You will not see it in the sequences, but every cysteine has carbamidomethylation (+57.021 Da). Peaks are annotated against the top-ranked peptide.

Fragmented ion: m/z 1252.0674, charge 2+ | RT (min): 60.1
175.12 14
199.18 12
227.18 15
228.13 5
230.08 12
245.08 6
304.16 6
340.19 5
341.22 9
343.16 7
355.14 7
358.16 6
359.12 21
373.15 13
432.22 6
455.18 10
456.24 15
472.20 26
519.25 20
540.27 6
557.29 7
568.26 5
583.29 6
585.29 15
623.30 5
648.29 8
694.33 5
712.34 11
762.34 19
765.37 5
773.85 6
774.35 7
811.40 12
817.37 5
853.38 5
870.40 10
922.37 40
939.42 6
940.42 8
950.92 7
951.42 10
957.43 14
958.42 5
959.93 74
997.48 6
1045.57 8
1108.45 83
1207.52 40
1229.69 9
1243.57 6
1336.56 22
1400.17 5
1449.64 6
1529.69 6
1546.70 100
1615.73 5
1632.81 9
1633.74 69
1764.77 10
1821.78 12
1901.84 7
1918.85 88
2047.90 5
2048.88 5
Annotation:
  1546.70 y(12)
  1918.85 y(16)
  1108.45 y(8)
  959.93 y(16)++
  1633.74 y(13)
  922.37 y(7)
  1207.52 y(9)
  472.20 LNDE internal
  1336.56 y(10)
  359.12 NDE internal
  519.25 y(4)
  762.34 y(6)
  227.18 b(2)
  456.24 b(4)
  585.29 b(5)
  175.12 y(1)
  957.43 b(9)
  373.15 PGMS internal
  1821.78 y(15)
  199.18 a(2)
  230.08 ND internal
  870.40 b(8)
  951.42 y(16)-NH3++
  1764.77 y(14)
  341.22 b(3)
  648.29 y(5)
  940.42 b(9)-NH3
  774.35 y(12)++ 13C
  557.29 a(5)
  950.92 y(16)-H2O++
  343.16 LND internal
  583.29 PGMSPL internal
  304.16 y(2)
  773.85 y(12)++
  1449.64 y(11)
  432.22 y(3)
  939.42 b(9)-H2O
  245.08 DE internal
  228.13 LN internal
  853.38 b(8)-NH3
  2048.88 y(17) 13C
  340.19 PLE internal
  1615.73 y(13)-H2O
  568.26 b(5)-NH3
  2047.90 y(17)
  817.37 y(13)++
Candidate sequences:
#1 ILNDEPGMSPLEVWCNESQER, 99%
Modifications: only the fixed ones | Matched intensity: 88% | Bonds covered: 19 of 20 | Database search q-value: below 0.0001 | Organism: Photorhabdus laumondii | Neutral mass: 2502.120 Da | Order not shown by the fragments: none

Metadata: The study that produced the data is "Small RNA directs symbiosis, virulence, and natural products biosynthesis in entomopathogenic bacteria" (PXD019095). Sample: Photorhabdus laumondii. The proteins were cleaved with trypsin. Data were collected on Q Exactive.